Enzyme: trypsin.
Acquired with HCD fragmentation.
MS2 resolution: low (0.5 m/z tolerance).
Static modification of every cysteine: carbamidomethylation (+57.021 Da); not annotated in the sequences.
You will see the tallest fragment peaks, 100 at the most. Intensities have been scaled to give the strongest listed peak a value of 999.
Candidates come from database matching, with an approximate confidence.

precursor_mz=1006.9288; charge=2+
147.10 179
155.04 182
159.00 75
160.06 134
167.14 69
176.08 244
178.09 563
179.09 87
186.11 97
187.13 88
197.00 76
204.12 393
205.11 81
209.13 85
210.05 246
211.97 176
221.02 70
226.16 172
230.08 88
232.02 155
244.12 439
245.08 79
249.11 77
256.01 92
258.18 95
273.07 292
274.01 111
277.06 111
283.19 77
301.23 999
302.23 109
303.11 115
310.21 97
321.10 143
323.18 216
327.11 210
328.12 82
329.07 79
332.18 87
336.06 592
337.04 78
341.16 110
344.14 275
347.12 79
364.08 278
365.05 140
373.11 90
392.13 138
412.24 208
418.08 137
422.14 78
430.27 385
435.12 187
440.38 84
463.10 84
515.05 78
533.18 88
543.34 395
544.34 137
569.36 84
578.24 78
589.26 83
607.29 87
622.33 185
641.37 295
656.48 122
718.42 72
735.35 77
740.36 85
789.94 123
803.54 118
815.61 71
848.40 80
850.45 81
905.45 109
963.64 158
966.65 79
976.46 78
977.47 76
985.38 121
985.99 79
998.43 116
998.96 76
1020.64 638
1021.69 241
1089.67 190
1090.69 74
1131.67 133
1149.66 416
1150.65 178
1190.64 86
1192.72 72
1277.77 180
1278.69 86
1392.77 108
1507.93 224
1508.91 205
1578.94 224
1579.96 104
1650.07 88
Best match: [Carbamyl]-CCAADDKEGCFLLEGPK, 90%
PTMs: carbamylation on the N-terminus | Elemental formula: C82H129N23O30S3 | Mass error: -0.4 ppm | Cleavages seen: 15 of 16 | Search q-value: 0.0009 | Observed mass: 2011.843 Da | Stretches of unproven order: A4-D5
Assigned peaks:
147.10: y(1)
244.12: y(2)
301.23: y(3)
430.27: y(4)
543.34: y(5)
656.48: y(6)
803.54: y(7)
963.64: y(8)
1020.64: y(9)
1149.66: y(10)
1277.77: y(11)
1392.77: y(12)
789.94: y(14)^2+
905.45: y(16)^2+
204.12: b(1)
364.08: b(2)
435.12: b(3)
226.16: y(2)-H2O
283.19: y(3)-H2O
412.24: y(4)-H2O
347.12: b(2)-NH3
718.42: b(6)-H2O
976.46: b(8)-NH3
176.08: a(1)
336.06: a(2)
544.34: y(5) 13C
1021.69: y(9) 13C
1150.65: y(10) 13C
1278.69: y(11) 13C